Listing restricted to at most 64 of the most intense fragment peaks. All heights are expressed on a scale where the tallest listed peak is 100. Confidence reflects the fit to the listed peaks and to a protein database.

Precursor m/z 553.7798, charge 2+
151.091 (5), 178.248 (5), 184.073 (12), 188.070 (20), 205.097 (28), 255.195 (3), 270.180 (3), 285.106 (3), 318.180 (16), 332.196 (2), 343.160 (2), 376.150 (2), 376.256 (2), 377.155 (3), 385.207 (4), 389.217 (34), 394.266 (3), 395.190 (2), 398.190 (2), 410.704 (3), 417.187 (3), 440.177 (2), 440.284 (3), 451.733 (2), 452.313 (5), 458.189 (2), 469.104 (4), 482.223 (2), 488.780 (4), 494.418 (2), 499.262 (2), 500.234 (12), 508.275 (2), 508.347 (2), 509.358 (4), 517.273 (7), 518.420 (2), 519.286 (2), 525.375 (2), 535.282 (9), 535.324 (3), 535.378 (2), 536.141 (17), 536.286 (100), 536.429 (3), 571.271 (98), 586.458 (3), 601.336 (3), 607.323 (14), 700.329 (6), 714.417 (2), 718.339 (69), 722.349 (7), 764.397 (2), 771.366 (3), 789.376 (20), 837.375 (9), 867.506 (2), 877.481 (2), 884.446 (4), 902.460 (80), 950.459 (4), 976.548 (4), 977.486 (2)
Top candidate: GVIDDAFALW, 99%
Formula: C53H75N11O15 | Calculated monoisotopic mass: 1105.5444 Da | Bonds covered: 8 of 9 | Protein match: Protein virilizer homolog (VIRMA, Q69YN4) | Position in protein: 751-760 | Organism: Homo sapiens | Observed mass: 1105.545 Da | Residues the ladder does not order: G1-V2
Peak assignments: 536.286 [y4] | 571.271 [b6] | 902.460 [b9] | 718.339 [b7] | 389.217 [y3] | 205.097 [y1] | 789.376 [b8] | 318.180 [y2] | 607.323 [y5] | 500.234 [b5] | 837.375 [y7] | 722.349 [y6] | 700.329 [b7-H2O] | 884.446 [b9-H2O] | 385.207 [b4] | 950.459 [y8] | 771.366 [b8-H2O] | 270.180 [b3] | 482.223 [b5-H2O] | 332.196 [int FAL]

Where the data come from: Biological source: Homo sapiens. These are peptides measured without any protease digest. Ions fragmented via CID.